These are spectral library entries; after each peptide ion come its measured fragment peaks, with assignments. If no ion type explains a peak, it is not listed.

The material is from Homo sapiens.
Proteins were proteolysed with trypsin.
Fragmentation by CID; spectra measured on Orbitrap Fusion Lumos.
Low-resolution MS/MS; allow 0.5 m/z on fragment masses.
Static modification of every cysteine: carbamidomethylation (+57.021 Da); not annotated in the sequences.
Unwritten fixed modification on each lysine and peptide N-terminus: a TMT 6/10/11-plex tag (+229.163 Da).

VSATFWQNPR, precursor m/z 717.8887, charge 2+
255.09 81 y2-NH3
272.14 87 y2
301.18 155 a1
329.19 232 b1
369.16 81 y3-NH3
386.21 56 y3
388.18 20 a2
416.29 130 b2
459.26 59 a3
469.33 26 b3-H2O
487.27 124 b3
514.26 73 y4
560.27 23 a4
570.31 64 b4-H2O
588.32 203 b4
683.30 27 y5-NH3
700.38 208 y5
709.01 292 prec-H2O 2+
735.42 235 b5
847.39 147 y6
893.47 42 a6
921.52 151 b6
948.46 257 y7
949.53 12 y7 iso1
1019.50 186 y8
1020.46 20 y8 iso1
1021.51 32 a7
1049.54 303 b7
1050.34 25 b7 iso1
1088.45 29 y9-H2O
1106.50 999 y9
1107.57 80 y9 iso1
1135.55 45 a8
1145.58 20 b8-H2O
1146.47 35 b8-NH3
1163.57 420 b8
1164.50 31 b8 iso1
1260.63 34 b9
Certainty: 99%

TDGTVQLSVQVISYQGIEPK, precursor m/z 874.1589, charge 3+
376.24 85 y1
473.31 999 y2
474.31 250 y2 iso1
532.29 30 y7 2+
584.33 119 y3-H2O
602.36 407 y3
603.38 110 y3 iso1
679.57 511 b11 2+
703.43 104 b5
704.50 33 b5 iso1
715.36 91 y4
716.22 42 y4 iso1
736.12 361 b12 2+
770.57 150 b13-H2O 2+
772.48 287 y5
773.51 157 y5 iso1
779.77 91 b13 2+
795.46 38 y12 2+
883.48 48 y6-NH3
900.60 140 y6
901.63 49 y6 iso1
925.13 66 b15 2+
944.59 135 b7 or b16-H2O 2+
953.81 551 b16 2+
1010.38 563 b17 2+
1031.52 53 b8
1063.58 63 y7
1064.49 52 y7 iso1
1074.47 113 b18 2+
1130.62 159 b9
1150.58 75 y8
1151.58 60 y8 iso1
1258.60 45 b10
1357.74 101 b11
1470.81 222 b12
Certainty: 99%